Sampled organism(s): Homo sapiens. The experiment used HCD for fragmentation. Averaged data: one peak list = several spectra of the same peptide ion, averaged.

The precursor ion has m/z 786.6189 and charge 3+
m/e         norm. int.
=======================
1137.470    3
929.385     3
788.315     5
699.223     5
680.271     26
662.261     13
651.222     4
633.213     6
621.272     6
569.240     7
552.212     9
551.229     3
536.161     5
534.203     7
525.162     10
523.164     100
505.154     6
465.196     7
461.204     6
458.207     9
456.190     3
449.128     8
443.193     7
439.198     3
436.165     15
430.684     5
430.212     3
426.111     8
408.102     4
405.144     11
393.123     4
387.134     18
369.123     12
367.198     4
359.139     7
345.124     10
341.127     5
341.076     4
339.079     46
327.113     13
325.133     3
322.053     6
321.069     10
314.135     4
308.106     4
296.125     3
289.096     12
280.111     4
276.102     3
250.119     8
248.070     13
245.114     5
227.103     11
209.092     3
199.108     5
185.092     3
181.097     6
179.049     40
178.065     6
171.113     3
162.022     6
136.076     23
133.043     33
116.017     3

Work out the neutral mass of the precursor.
Computed: 2356.835 Da. Method: (m/z − 1.00728) × 3.

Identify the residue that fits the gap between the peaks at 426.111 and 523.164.
The difference is 97.053, which corresponds to proline (P), residue mass 97.053.

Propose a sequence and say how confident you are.
(ac)-TTC(cam)FQPTC(cam)VYSC(cam)C(cam)QPSC(cam)C(cam) (99%)

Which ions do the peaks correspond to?
523.164 y4 | 339.079 y2 | 179.049 y1 | 133.043 immonium C(cam) | 680.271 b5 | 136.076 immonium Y | 387.134 b3-H2O | 436.165 C(cam)FQ internal | 327.113 PSC(cam)-H2O internal | 248.070 SC(cam) internal | 662.261 b5-H2O | 289.096 C(cam)Q internal | 405.144 b3 | 227.103 b2-H2O | 321.069 y2-H2O | 345.124 PSC(cam) internal | 458.207 PTC(cam)V internal | 552.212 b4 | 449.128 C(cam)C(cam)Q internal | 426.111 y3 | 359.139 PTC(cam) internal | 534.203 b4-H2O | 633.213 y5-H2O | 621.272 PTC(cam)VY internal | 181.097 PT-H2O internal | 505.154 y4-H2O | 199.108 PT internal | 341.127 PTC(cam)-H2O internal | 536.161 SC(cam)C(cam)Q internal | 245.114 b2 | 280.111 C(cam)F-CO internal | 308.106 C(cam)F internal | 408.102 y3-H2O | 651.222 y5 | 185.092 PS internal | 171.113 PT-CO internal | 1137.470 b9

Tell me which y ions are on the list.
y1, y2, y3, y4 and y5.

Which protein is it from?
Keratin-associated protein 9-3 (KRTAP9-3, Q9BYQ3), residues 142 to 159.

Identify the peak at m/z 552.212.
m/z 552.212: b4, the first 4 residues (TTCF), charge 1+.

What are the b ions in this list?
b2, b3, b4, b5 and b9.